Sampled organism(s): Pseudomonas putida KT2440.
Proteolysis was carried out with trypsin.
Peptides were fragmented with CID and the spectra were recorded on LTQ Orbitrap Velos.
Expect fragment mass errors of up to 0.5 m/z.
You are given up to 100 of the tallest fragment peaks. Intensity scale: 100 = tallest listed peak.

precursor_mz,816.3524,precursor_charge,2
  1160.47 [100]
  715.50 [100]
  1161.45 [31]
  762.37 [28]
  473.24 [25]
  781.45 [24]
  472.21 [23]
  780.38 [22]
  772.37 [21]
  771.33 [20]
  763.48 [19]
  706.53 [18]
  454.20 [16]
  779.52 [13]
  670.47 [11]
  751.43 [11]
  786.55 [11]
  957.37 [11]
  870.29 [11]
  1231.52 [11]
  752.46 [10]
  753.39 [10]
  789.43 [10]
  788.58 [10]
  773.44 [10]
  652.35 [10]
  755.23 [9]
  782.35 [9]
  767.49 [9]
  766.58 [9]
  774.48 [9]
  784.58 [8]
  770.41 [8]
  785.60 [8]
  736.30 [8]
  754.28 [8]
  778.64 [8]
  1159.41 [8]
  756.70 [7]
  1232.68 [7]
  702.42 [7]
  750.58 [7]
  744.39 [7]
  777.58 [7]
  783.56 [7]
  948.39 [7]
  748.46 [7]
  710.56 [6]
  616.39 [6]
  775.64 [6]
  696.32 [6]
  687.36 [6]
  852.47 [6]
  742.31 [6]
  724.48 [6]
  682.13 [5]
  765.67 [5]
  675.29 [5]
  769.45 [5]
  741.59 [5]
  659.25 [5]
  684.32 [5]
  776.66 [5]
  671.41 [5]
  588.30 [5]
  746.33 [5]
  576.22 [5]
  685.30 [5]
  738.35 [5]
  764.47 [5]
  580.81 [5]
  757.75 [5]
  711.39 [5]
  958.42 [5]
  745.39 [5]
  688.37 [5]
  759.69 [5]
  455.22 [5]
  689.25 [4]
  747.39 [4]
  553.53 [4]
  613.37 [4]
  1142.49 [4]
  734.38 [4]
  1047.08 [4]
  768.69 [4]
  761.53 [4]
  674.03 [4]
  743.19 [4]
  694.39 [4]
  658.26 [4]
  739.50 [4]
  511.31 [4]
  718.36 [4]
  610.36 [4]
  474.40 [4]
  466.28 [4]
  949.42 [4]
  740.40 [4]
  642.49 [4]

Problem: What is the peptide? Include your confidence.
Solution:
  SDPTAPDSVSSDPDNK (prob. 99%)

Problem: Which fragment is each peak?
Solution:
- y4, 473.24
- y5, 588.30
- y6, 675.29
- y7, 762.37
- y9, 948.39
- y11, 1160.47
- y12, 1231.52
- y14++, 715.50
- b5, 472.21
- b7, 684.32
- b8, 771.33
- b9, 870.29
- b10, 957.37
- b12, 1159.41
- b5-H2O, 454.20
- y4 isotope, 474.40
- y9 isotope, 949.42
- b10 isotope, 958.42
- y11 isotope, 1161.45
- y12 isotope, 1232.68

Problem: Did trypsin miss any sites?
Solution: Zero missed sites.

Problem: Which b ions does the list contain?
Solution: b5, b7, b8, b9, b10 and b12.

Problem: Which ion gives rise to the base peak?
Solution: m/z 1160.47 is due to y11, that is, the last 11 residues (PDSVSSDPDNK), charge 1+.